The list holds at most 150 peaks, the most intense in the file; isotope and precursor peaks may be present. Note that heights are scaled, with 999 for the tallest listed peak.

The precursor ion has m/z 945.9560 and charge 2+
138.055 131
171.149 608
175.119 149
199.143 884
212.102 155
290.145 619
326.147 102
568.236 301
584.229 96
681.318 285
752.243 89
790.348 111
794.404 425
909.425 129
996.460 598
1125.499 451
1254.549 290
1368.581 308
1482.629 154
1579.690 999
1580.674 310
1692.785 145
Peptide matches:
1) VVLPNNEESDIIYDDR | 0.99
Modified residues: none
Formula: C81H127N21O31
Share of listed intensity explained: 93%
Bonds covered: 13 of 15
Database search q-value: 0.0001
From protein: Uncharacterized protein (PBANKA_0707700, A0A509AFT4)
Observed mass: 1889.897 Da
Residues whose order the peaks leave open: Y13-D14
Peak identities: 171.149 a2+, 175.119 y1+, 199.143 b2+, 212.102 PN internal, 290.145 y2+, 326.147 PNN internal, 568.236 y4+, 584.229 PNNEE internal, 681.318 y5+, 790.348 y13++, 794.404 y6+, 909.425 y7+, 996.460 y8+, 1125.499 y9+, 1254.549 y10+, 1368.581 y11+, 1482.629 y12+, 1579.690 y13+, 1692.785 y14+

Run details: Digested with trypsin. Data acquired on Q Exactive Plus.